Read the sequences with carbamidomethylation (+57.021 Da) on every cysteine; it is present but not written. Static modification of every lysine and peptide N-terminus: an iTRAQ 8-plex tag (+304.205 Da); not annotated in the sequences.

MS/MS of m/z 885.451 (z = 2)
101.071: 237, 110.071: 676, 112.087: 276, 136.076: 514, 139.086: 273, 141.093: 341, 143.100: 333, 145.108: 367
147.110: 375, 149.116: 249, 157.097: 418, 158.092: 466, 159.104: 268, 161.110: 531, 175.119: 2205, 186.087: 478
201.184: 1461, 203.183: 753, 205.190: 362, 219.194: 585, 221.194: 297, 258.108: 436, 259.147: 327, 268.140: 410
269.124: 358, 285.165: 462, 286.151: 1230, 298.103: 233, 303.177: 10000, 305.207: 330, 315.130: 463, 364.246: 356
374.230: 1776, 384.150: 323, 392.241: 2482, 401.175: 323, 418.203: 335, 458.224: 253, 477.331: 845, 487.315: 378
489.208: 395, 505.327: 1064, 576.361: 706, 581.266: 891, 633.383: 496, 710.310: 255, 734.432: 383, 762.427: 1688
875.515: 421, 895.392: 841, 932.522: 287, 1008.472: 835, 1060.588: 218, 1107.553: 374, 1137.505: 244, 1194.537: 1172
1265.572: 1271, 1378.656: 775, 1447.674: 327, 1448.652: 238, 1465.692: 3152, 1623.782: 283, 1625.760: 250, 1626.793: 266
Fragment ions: y_1 +R at 175.119 | y_2 +Q at 303.177 | y_3 +D at 418.203 | y_4 +Y at 581.266 | y_5 +E at 710.310 | y_7 +GQ at 895.392 | y_8 +I at 1008.472 | y_9 +E at 1137.505 | y_10 +G at 1194.537 | y_11 +A at 1265.572 | y_12 +L at 1378.656 | b_1 +S at 392.241 | b_2 +L at 505.327 | b_3 +A at 576.361 | b_4 +G at 633.383 | b_5 +E at 762.427 | b_6 +I at 875.515 | b_7 +G at 932.522 | b_8 +Q at 1060.588 | y_1-NH3 at 158.092 | y_2-H2O at 285.165 | y_2-NH3 at 286.151 | y_3-NH3 at 401.175 | b_2-H2O at 487.315 | a_1 at 364.246 | a_2 at 477.331 | a_5 at 734.432 | internal GQ at 186.087 | internal QE at 258.108 | internal GQE at 315.130 | imm Q at 101.071 | imm R-NH3 at 112.087 | imm Y at 136.076
Peptide call: SLAGEIGQEYDQR
Estimated confidence: 0.99
Alternatives: none
Chemical formula: C68[13C]7H120N21[15N]O27 | Matched intensity: 67% | Cleavages seen: 12 of 12 | Source protein: RPN1 N-terminal domain-containing protein (PTTT1_LOCUS24838, A0A8J9T446) | Residues whose order the peaks leave open: none

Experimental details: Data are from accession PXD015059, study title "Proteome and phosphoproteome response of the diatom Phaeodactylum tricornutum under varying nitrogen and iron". The sample was sourced from Phaeodactylum tricornutum. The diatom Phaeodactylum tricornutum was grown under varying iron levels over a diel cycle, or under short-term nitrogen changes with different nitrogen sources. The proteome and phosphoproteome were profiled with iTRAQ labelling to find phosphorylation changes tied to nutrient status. Sample conditions: material: cells. Enzyme used for proteolysis: trypsin. MS instrument: LTQ Orbitrap Velos.